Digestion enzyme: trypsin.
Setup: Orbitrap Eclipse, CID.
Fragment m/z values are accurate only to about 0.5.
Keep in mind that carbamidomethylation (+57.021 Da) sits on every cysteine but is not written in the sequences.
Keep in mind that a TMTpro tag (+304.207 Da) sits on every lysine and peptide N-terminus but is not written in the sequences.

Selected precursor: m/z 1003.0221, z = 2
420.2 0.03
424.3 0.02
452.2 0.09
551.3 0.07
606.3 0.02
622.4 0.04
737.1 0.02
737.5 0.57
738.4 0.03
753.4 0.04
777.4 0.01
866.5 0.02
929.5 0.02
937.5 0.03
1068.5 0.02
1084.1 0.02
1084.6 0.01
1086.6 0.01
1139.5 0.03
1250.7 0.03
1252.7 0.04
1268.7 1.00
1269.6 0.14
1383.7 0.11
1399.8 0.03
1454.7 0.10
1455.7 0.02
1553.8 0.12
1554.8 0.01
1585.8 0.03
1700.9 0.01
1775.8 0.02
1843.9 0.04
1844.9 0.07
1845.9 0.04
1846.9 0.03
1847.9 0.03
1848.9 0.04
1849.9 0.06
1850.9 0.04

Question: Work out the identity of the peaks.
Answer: 420.2 y4 | 606.3 y6 +GE | 753.4 y7 +F | 866.5 y8 +L | 937.5 y9 +A | 1268.7 y12 +PYA | 1383.7 y13 +D | 1454.7 y14 +A | 1553.8 y15 +V | 452.2 b1 +F | 551.3 b2 +V | 622.4 b3 +A | 737.5 b4 +D | 1068.5 b7 +PYA | 1139.5 b8 +A | 1252.7 b9 +L | 1399.8 b10 +F | 1585.8 b12 +GE | 1250.7 y12-H2O | 424.3 a1 | 738.4 b4 13C | 1269.6 y12 13C | 1455.7 y14 13C | 1554.8 y15 13C

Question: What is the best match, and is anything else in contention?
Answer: FVADPYAALFGESGTR (0.99)

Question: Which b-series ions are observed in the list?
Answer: b1, b2, b3, b4, b7, b8, b9, b10 and b12.

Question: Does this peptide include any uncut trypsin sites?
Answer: There are none.

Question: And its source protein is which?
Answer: Siderophore biosynthesis non-ribosomal peptide synthetase modules (KY5_3423, A0A291Q9R1), residues 1923 to 1938.